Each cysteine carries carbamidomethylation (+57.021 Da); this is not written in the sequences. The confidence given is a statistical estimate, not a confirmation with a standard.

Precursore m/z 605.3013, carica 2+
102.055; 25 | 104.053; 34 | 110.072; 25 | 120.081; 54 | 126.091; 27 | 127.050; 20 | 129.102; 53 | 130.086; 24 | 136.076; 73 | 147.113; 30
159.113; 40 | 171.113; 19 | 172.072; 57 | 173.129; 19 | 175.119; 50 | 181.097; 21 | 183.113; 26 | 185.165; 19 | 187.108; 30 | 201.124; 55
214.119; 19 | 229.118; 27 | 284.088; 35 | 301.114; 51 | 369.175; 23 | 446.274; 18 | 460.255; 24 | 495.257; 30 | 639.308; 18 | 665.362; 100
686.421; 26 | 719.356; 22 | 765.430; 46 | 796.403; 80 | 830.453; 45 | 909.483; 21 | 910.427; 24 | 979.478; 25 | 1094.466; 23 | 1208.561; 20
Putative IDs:
* GNELMGLANYK	confident
Modified residues: none | Error: +1.7 ppm | Stretches of unproven order: G1-N2, G6-L7, A8-Y10
Ion assignments: 147.11 is y1, 495.26 is y4, 665.36 is y6, 796.40 is y7, 909.48 is y8, 172.07 is b2, 301.11 is b3, 129.10 is y1-H2O, 130.09 is y1-NH3, 284.09 is b3-NH3, 102.06 is imm E, 104.05 is imm M, 136.08 is imm Y

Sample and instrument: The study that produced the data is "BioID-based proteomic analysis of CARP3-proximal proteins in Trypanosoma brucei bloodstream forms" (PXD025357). The sample derives from Trypanosoma brucei. Recorded for this sample: material: cells; time: bloodstream form. Proteolytic enzyme: trypsin. Instrument = Q Exactive. The software merged each recognised isotope cluster into one peak at charge 1.